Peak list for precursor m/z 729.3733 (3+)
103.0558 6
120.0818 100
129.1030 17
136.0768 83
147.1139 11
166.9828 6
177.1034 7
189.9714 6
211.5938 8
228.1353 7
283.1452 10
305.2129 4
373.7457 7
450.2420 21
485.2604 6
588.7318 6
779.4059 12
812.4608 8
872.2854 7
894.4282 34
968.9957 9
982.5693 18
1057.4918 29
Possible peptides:
  KLNLVDELGFYDDTITAMK (prob. 0.90)
Monoisotopic mass: 2185.0977 Da | Precursor error: +0.2 ppm | Backbone bonds with an ion: 7 of 18 | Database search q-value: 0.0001 | From protein: Putative signal peptide peptidase SppA (sppA, O34525) | Position in protein: 258-276 | Species: Bacillus subtilis | Observed mass: 2185.098 Da
Identified fragments:
- 120.0818: immonium F
- 136.0768: immonium Y
- 894.4282: y8
- 1057.4918: y9
- 450.2420: y4
- 982.5693: b9
- 129.1030: y1-18
- 779.4059: y7
- 147.1139: y1
- 812.4608: b7
- 228.1353: internal LN

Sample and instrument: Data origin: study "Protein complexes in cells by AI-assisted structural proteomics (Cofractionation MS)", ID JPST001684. Biological source: Bacillus subtilis subsp. subtilis str. 168. Recorded for this sample: strain: 168. Digestion was done with trypsin. Data acquired on Q Exactive.